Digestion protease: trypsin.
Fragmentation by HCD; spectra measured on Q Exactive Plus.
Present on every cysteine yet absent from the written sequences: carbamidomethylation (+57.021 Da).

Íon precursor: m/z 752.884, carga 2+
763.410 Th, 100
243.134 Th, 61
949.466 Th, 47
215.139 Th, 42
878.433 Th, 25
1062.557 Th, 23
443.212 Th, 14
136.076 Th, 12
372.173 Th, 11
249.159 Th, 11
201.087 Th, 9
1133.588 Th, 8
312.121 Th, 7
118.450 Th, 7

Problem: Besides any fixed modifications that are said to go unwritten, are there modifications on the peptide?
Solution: Negative.

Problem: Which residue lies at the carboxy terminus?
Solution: R, arginine.

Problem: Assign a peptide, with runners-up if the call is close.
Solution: LEEALADPNLYTR
Conf.: 99%

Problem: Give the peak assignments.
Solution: y6 (763.410), b2 (243.134), y8 (949.466), a2 (215.139), y7 (878.433), y9 (1062.557), b4 (443.212), imm(Y) (136.076), b3 (372.173), int(EA) (201.087), y10 (1133.588)

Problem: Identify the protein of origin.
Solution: ATP-binding protein Uup (uup, Q45978), residues 558 to 570.

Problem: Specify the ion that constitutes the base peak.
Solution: Peak m/z 763.410 -> y6: the last 6 residues (PNLYTR), charge 1+.